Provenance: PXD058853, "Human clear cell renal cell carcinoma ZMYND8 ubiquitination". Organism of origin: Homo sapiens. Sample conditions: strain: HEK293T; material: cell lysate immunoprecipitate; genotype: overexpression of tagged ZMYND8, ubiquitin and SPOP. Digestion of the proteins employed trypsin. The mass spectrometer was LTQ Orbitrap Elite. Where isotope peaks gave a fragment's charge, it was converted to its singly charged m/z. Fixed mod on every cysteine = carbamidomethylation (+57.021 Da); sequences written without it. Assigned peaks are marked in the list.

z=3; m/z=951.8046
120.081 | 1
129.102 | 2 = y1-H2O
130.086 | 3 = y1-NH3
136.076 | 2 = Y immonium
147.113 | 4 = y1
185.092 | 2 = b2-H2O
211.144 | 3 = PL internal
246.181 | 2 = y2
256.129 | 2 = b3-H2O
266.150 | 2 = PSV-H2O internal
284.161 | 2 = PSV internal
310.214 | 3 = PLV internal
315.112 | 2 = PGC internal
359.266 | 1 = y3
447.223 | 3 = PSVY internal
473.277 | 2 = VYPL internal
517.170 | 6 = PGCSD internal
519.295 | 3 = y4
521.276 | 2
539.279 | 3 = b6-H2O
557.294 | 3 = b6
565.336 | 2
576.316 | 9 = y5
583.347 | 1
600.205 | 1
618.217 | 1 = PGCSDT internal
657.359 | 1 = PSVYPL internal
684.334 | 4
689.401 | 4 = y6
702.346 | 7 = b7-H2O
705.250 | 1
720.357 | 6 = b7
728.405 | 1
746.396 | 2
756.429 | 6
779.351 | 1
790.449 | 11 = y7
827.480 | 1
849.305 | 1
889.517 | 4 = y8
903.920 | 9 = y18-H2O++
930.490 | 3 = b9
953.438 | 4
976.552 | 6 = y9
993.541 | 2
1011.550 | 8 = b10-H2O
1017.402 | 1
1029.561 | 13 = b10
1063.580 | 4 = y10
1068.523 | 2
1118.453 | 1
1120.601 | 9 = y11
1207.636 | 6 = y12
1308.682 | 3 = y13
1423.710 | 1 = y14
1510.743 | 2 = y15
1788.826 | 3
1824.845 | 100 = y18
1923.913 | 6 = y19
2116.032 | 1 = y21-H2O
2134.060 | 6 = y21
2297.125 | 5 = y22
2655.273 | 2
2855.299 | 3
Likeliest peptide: TTAPSVYPLVPGCSDTSGSSVTLGCLVK
Certainty: confident, 99%
Not ruled out: -
Mods: only the fixed ones
Chemical formula: C122H201N31O43S2
Calculated mass: 2852.3936 Da
Explained intensity: 86%
Measured neutral mass: 2852.392 Da
Order not fixed by the main ion series: T1-V6, P8-L9, P11-C13